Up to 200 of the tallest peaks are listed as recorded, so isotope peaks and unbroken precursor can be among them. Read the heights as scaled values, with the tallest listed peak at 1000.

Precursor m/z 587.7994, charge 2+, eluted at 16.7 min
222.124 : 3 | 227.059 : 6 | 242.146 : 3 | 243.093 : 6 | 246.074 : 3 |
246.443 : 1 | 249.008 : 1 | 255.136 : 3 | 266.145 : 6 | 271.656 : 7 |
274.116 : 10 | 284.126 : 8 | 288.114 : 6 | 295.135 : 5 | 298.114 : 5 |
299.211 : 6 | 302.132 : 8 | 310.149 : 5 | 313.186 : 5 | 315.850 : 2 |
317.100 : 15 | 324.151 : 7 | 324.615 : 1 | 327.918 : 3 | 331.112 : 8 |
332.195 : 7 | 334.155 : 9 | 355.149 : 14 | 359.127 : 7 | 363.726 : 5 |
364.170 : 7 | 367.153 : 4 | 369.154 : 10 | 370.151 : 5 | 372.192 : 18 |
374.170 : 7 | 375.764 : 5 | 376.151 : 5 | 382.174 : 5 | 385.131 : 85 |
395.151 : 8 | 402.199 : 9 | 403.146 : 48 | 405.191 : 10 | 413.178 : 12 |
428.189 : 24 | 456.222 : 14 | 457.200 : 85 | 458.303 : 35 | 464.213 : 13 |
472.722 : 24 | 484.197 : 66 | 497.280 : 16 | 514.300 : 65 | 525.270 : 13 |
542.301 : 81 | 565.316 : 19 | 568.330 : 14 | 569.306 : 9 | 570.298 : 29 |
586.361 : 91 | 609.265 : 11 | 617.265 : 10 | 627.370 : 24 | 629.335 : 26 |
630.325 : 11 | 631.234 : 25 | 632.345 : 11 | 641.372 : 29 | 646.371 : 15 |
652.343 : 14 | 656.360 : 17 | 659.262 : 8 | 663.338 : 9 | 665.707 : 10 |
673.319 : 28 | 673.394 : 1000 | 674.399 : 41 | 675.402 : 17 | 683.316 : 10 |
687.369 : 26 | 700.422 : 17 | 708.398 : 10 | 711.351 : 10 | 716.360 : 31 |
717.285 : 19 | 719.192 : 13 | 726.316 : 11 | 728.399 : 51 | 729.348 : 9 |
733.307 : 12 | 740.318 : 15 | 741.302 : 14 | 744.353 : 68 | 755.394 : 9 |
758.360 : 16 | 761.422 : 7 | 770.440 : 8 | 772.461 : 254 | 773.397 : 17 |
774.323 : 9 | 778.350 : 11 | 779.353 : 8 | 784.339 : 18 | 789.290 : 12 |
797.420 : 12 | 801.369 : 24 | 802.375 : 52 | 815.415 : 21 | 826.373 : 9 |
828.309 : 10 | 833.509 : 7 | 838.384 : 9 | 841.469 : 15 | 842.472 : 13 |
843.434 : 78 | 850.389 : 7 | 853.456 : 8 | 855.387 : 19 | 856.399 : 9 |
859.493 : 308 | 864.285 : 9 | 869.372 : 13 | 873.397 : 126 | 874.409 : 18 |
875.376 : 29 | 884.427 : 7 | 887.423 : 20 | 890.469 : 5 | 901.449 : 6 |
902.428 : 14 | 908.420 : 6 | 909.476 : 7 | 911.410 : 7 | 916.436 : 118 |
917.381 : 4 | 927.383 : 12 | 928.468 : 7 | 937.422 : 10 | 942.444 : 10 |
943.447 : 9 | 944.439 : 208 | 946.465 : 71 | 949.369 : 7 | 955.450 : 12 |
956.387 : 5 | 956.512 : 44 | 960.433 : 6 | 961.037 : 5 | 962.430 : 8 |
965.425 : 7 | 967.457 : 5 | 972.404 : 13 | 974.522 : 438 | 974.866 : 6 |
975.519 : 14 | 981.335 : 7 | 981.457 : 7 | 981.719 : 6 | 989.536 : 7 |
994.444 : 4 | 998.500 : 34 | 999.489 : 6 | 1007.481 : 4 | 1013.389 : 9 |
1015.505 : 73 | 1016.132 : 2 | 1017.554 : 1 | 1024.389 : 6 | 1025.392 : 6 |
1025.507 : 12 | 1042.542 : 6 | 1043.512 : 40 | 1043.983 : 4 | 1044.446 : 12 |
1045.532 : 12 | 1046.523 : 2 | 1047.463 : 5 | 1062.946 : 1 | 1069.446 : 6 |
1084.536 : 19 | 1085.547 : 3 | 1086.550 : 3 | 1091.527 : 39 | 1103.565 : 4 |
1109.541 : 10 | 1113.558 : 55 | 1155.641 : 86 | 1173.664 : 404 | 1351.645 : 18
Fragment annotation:
458.303 y4
673.394 y6
772.461 y7
859.493 y8
974.522 y9
1103.565 y10
403.146 b4
873.397 b8
944.439 b9
472.722 b9^2
1043.512 b10
656.360 y6-17
841.469 y8-18
956.512 y9-18
385.131 b4-18
484.197 b5-18
855.387 b8-18
428.189 b8-18^2
464.213 b9-17^2
1025.507 b10-18
288.114 a3
916.436 a9
1015.505 a10
284.126 internal DSV-18
302.132 internal DSV
372.192 internal SQR
402.199 internal SVSQ
674.399 y6 13C
675.402 y6 13C2
842.472 y8-18 13C
856.399 b8-18 13C
874.409 b8 13C
975.519 y9 13C
Candidate: AEDSVSQRAVL
ID confidence: 0.99
Other possibilities: none close
Modifications: none
Formula: C48H83N15O19
Mass error: -12.5 ppm
Share of listed intensity explained: 54%
Cleavages seen: 9 of 10
Source protein: Probable ATP-dependent RNA helicase DDX56 (DDX56, Q9NY93)
Protein positions: 121-131
Protein's organism: Homo sapiens
Measured neutral mass: 1173.584 Da

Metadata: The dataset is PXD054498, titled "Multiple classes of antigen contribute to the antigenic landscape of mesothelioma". The sample material stems from Homo sapiens. Recorded for this sample: material: pleural effusion cells; clinical group: epithelioid malignant pleural mesothelioma; extract: HLA class I peptides (W6/32 immunoprecipitation). Note that the peptides were measured with no protease digestion. The mass spectrometer used for acquisition was Bruker Daltonics timsTOF series.